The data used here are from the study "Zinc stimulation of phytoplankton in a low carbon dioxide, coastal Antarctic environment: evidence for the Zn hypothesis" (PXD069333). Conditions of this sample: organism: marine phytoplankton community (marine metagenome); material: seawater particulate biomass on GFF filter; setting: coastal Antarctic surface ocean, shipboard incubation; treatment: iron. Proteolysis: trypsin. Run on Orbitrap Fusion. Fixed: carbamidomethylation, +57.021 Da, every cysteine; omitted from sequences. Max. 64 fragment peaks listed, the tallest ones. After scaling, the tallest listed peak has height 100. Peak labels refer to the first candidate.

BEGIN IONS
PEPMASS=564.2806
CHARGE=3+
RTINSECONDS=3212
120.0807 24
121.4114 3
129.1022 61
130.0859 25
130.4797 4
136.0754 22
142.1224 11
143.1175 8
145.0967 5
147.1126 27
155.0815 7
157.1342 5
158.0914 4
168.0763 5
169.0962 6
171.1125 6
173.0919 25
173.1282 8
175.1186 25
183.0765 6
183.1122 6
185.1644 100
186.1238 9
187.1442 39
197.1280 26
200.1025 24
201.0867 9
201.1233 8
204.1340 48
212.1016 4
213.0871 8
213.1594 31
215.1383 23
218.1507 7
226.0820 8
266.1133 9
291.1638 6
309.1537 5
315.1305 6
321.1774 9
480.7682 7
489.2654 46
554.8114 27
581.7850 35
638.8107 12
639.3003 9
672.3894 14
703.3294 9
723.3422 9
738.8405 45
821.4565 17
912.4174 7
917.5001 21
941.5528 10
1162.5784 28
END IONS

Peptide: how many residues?
16 residues long.

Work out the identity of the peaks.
{"147.11": "y1", "204.13": "y2", "291.16": "y3", "489.27": "y5", "821.46": "y8", "1162.58": "y11", "581.79": "y11^2+", "638.81": "y12^2+", "703.33": "y13^2+", "738.84": "y14^2+", "215.14": "b2", "129.10": "y1-18", "130.09": "y1-17", "186.12": "y2-18", "197.13": "b2-18", "187.14": "a2", "145.10": "int TA-28", "155.08": "int TA-18", "173.09": "int TA", "183.08": "int AE-18", "201.09": "int AE", "212.10": "int NP", "213.09": "int PD", "315.13": "int AEN", "120.08": "imm F"}

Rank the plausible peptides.
ITAENPDEGFKPTSGK, firm, 99%

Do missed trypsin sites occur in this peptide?
No.

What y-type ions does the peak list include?
y1, y2, y3, y5, y8, y11, y12, y13 and y14.

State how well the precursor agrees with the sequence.
Computed m/z 564.2809, giving -0.6 ppm error.

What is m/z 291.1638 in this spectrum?
At m/z 291.1638 the ion is y3, which denotes the last 3 residues (SGK), charge 1+.